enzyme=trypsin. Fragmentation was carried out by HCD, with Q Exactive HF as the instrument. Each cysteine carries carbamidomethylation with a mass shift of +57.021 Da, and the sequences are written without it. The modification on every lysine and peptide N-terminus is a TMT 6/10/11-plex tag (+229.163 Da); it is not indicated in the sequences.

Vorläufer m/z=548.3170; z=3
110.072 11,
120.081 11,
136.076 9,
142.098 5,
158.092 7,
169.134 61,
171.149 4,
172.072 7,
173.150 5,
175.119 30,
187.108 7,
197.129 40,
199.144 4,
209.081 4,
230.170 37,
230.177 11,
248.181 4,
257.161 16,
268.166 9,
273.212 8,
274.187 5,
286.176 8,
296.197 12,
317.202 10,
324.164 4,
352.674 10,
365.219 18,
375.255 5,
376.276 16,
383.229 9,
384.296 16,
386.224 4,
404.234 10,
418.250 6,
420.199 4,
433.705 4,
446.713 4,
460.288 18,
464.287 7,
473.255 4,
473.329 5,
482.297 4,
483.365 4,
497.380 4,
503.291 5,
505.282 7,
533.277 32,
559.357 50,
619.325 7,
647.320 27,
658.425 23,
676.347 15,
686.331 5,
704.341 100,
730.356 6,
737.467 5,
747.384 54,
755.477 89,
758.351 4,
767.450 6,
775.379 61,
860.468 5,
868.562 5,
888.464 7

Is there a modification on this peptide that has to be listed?
No, nothing to report.

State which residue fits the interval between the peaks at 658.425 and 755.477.
With a residue mass of 97.053, proline (P) matches the gap of 97.052.

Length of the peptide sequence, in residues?
14 residues.

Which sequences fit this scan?
SSENGALPVVSVVR
Reliability: 99%

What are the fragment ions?
- 158.092: y1-NH3
- 169.134: internal PV-CO
- 171.149: internal VV-CO
- 172.072: internal NG
- 175.119: y1
- 187.108: internal VS
- 197.129: internal PV
- 199.144: internal VV
- 230.170: cleaved tag
- 257.161: y2-NH3
- 268.166: internal VVS-H2O
- 274.187: y2
- 286.176: internal VVS
- 296.197: internal PVV
- 317.202: b1
- 383.229: internal PVVS
- 386.224: b2-H2O
- 404.234: b2
- 460.288: y4
- 482.297: internal PVVSV
- 505.282: a3
- 533.277: b3
- 559.357: y5
- 619.325: a4
- 647.320: b4
- 658.425: y6
- 676.347: a5
- 686.331: b5-H2O
- 704.341: b5
- 737.467: y7-H2O
- 747.384: a6
- 755.477: y7
- 758.351: b6-NH3
- 775.379: b6
- 860.468: a7
- 868.562: y8
- 888.464: b7

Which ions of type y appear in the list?
y1, y2, y4, y5, y6, y7 and y8.

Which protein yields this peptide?
Exosome complex component CSL4 (EXOSC1, Q9Y3B2), residues 44 to 57.